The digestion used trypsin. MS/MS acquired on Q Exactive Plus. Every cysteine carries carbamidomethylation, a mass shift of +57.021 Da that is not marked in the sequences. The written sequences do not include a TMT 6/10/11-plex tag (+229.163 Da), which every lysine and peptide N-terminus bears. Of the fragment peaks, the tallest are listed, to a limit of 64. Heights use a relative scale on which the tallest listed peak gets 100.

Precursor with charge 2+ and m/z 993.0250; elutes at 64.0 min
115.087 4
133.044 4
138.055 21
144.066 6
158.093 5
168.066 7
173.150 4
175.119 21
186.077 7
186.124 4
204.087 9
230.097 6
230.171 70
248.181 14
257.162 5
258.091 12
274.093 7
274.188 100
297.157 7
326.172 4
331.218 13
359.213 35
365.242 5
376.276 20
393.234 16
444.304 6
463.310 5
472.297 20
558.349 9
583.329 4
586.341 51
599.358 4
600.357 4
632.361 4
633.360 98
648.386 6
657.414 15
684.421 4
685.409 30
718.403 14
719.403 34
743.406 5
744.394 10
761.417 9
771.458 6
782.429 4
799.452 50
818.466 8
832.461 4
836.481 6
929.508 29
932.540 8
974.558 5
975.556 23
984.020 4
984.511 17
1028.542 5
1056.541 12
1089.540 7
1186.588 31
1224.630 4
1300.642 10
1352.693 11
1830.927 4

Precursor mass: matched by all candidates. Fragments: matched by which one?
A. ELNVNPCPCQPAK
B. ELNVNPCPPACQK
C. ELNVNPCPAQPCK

C; ELNVNPCPAQPCK.

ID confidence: 99%
Peak annotations: 376.276 y1; 633.360 y3; 761.417 y4; 832.461 y5; 929.508 y6; 1089.540 y7; 1186.588 y8; 1300.642 y9; 359.213 b1; 472.297 b2; 586.341 b3; 685.409 b4; 799.452 b5; 1056.541 b7; 1224.630 b9; 1352.693 b10; 743.406 y4-18; 744.394 y4-17; 782.429 b5-17; 331.218 a1; 444.304 a2; 558.349 a3; 657.414 a4; 771.458 a5; 1028.542 a7; 984.020 precursor-18(2+); 984.511 precursor-17(2+); 230.097 internal PC-28; 258.091 internal PC; 297.157 internal PAQ; 133.044 imm C(cam); 230.171 intact tag